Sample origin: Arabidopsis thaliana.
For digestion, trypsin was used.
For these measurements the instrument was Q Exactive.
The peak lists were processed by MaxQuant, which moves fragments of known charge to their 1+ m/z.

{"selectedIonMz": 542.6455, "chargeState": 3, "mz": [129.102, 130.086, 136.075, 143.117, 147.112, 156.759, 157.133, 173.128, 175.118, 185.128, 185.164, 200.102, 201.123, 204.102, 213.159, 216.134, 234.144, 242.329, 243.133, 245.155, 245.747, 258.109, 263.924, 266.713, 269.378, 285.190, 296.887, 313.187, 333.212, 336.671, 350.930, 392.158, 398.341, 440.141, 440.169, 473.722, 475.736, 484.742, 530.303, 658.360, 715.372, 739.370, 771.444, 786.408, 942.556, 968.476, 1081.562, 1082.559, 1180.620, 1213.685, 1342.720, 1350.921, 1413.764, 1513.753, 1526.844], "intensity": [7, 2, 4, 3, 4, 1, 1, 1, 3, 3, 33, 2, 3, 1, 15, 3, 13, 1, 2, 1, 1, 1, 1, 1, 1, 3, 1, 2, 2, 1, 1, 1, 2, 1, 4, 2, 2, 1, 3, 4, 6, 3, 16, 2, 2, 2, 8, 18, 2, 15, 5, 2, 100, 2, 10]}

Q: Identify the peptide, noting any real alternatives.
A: VIAEGLRPDQTLVSK
Estimated confidence: 99%

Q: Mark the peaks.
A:
ion	m/z
y(1)-H2O	129.102
y(1)-NH3	130.086
y(1)	147.112
internal-IA-CO	157.133
internal-IA	185.128
a(2)	185.164
b(2)	213.159
y(2)-H2O	216.134
y(2)	234.144
internal-AEG	258.109
y(3)	333.212
b(11)	1180.620
y(11)	1213.685
y(12)	1342.720
y(13)	1413.764
y(14)	1526.844

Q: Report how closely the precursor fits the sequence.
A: m/z (calc) = 542.6455; error = -0.1 ppm.

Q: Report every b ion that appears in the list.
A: b2 and b11.